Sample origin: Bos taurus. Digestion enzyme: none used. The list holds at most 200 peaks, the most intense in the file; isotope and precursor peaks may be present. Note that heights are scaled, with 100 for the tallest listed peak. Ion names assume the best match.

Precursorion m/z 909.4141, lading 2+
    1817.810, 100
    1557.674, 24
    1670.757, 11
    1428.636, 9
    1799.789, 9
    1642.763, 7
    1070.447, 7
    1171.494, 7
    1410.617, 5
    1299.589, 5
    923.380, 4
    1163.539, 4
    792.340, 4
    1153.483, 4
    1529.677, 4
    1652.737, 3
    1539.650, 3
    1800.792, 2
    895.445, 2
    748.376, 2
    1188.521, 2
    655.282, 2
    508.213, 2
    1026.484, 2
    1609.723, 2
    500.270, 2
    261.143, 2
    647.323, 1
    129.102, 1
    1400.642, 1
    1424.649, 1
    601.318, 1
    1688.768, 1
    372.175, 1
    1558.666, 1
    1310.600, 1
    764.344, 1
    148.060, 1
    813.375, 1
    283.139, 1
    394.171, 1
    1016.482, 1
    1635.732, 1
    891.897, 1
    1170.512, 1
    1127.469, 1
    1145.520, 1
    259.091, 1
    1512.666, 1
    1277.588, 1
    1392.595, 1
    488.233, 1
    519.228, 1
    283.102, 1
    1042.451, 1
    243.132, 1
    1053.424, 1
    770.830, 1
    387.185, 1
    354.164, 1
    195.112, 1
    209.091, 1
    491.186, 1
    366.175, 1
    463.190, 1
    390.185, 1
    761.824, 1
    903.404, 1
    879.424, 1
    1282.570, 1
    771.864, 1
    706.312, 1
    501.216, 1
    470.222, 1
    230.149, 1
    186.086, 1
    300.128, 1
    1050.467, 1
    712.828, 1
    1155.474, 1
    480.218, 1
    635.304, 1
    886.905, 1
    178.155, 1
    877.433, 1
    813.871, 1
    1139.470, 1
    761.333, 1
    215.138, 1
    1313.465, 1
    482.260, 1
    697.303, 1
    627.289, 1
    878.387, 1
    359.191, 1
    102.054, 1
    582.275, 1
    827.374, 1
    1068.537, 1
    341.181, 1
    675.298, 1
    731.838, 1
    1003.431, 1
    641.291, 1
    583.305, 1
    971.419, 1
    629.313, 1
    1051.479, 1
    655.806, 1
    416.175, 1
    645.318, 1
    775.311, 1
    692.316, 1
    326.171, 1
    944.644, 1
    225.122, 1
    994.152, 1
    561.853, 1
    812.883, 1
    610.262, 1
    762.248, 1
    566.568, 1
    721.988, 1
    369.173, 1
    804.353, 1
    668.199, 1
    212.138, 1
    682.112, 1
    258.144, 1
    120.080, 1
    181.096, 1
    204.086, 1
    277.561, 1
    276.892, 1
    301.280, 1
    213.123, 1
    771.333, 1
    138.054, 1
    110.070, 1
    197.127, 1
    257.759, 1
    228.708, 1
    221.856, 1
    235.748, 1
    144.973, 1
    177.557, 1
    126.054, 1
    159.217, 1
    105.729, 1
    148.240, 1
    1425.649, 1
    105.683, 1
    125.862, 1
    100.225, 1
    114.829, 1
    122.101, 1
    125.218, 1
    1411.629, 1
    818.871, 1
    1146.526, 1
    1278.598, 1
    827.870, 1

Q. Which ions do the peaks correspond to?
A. 102.054 -> immonium E, 110.070 -> immonium H, 120.080 -> immonium F, 148.060 -> y1, 181.096 -> a2, 186.086 -> internal GQ, 209.091 -> b2, 212.138 -> internal TK-H2O, 230.149 -> internal TK, 243.132 -> y2-H2O, 258.144 -> internal KE, 259.091 -> internal EE, 261.143 -> y2, 283.139 -> internal PGQ, 300.128 -> internal GQN, 341.181 -> internal TKE-H2O, 359.191 -> internal TKE, 366.175 -> a4, 369.173 -> internal KEE-H2O, 372.175 -> y3-H2O, 387.185 -> internal KEE, 390.185 -> y3, 394.171 -> b4, 416.175 -> internal FHM, 480.218 -> a5, 488.233 -> internal TKEE, 491.186 -> b5-NH3, 500.270 -> internal KEEL, 501.216 -> y4-H2O, 508.213 -> b5, 519.228 -> y4, 582.275 -> y9(2+), 627.289 -> a6, 629.313 -> y5-H2O, 641.291 -> b11-H2O(2+), 647.323 -> y5, 655.282 -> b6, 655.806 -> y10(2+), 706.312 -> b12-NH3(2+), 712.828 -> y11(2+), 748.376 -> y6, 764.344 -> a7, 770.830 -> b13-NH3(2+), 771.333 -> b13-NH3(2+) M+1, 775.311 -> b7-NH3, 792.340 -> b7, 827.374 -> b14-NH3(2+), 827.870 -> b14-NH3(2+) M+1, 877.433 -> y7-H2O, 895.445 -> y7, 923.380 -> b8, 1026.484 -> y8, 1042.451 -> a9, 1053.424 -> b9-NH3, 1070.447 -> b9, 1145.520 -> y9-H2O, 1146.526 -> y9-H2O M+1, 1153.483 -> b10-H2O, 1163.539 -> y9, 1171.494 -> b10, 1282.570 -> b11-NH3, 1299.589 -> b11, 1310.600 -> y10, 1400.642 -> a12, 1410.617 -> b12-H2O, 1411.629 -> b12-H2O M+1, 1424.649 -> y11, 1425.649 -> y11 M+1, 1428.636 -> b12, 1529.677 -> a13, 1557.674 -> b13, 1558.666 -> b13 M+1, 1609.723 -> y13, 1642.763 -> a14, 1652.737 -> b14-H2O, 1670.757 -> b14, 1688.768 -> y14-H2O, 1817.810 -> prec

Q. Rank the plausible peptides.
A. [-17.0265]-QPGQNFHMFTKEELE - 99%

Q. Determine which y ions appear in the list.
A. y1, y2, y3, y4, y5, y6, y7, y8, y9, y10, y11 and y13.

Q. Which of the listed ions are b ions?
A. b2, b4, b5, b6, b7, b8, b9, b10, b11, b12, b13 and b14.

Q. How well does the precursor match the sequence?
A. The error is +2.5 ppm relative to the theoretical m/z of 909.4118.